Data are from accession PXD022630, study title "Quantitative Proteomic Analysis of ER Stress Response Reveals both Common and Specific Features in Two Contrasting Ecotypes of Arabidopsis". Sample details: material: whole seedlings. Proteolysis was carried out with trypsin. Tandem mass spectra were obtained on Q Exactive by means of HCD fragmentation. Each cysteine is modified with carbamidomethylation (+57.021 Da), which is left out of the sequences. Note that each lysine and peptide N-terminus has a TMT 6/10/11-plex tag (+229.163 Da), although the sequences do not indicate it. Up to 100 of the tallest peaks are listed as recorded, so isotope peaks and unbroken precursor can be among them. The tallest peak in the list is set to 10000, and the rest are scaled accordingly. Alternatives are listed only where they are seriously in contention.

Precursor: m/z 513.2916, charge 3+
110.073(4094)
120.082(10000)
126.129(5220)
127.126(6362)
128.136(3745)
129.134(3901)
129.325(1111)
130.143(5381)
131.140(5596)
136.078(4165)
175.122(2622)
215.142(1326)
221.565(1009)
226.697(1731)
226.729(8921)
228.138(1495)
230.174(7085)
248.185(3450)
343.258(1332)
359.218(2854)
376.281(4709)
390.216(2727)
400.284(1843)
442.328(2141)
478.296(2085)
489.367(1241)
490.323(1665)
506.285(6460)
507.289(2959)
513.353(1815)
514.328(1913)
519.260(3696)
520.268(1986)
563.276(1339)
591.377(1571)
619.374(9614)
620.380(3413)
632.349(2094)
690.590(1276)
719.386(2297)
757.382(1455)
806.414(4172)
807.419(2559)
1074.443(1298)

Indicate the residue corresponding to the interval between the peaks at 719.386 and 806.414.
gap=87.028; residue=serine (S); residue mass=87.032

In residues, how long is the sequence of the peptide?
The peptide is 11 residues long.

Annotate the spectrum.
y1: 175.122
y3: 390.216
y4: 519.260
y5: 632.349
y6: 719.386
y7: 806.414
b1: 359.218
b2: 506.285
b3: 619.374
a2: 478.296
a3: 591.377
immonium F: 120.082
cleaved tag: 230.174
tag reporter: 126.129
tag reporter: 127.126
tag reporter: 128.136
tag reporter: 129.134
tag reporter: 130.143
tag reporter: 131.140
b2+i: 507.289
y4+i: 520.268
b3+i: 620.380
y7+i: 807.419

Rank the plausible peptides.
#1 EFLISSLESQR (confidence 0.99)